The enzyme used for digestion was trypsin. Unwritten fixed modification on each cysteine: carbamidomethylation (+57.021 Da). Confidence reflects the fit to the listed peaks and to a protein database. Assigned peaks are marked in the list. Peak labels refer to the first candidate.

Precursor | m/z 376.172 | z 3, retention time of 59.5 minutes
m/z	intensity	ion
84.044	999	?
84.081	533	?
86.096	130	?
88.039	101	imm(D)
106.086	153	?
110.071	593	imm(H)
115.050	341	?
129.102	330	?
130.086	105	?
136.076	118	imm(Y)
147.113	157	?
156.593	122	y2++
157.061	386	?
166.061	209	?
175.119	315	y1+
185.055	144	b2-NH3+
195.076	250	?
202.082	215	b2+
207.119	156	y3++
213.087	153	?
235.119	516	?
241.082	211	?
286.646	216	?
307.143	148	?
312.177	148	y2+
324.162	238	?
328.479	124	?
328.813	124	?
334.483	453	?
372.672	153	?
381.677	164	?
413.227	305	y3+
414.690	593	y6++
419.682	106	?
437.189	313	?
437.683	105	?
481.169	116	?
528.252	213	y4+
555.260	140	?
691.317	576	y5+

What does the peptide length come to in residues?
It contains 9 residues.

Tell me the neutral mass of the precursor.
It comes to 1125.494 Da, via (m/z − 1.00728) × 3.

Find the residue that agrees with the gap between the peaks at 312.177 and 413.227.
Spacing 101.050 -> threonine (T), residue mass 101.048.

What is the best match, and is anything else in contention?
SNPHYDTHR
Confidence in the match: 99%
Close rivals: none

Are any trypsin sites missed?
None were missed.

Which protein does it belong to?
Phenylalanine--tRNA ligase beta subunit (pheT, Q9ZKF8, Helicobacter pylori), residues 466 to 474.

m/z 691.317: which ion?
It is y5+ at m/z 691.317: the last 5 residues (YDTHR), charge 1+.

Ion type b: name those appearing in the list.
b2.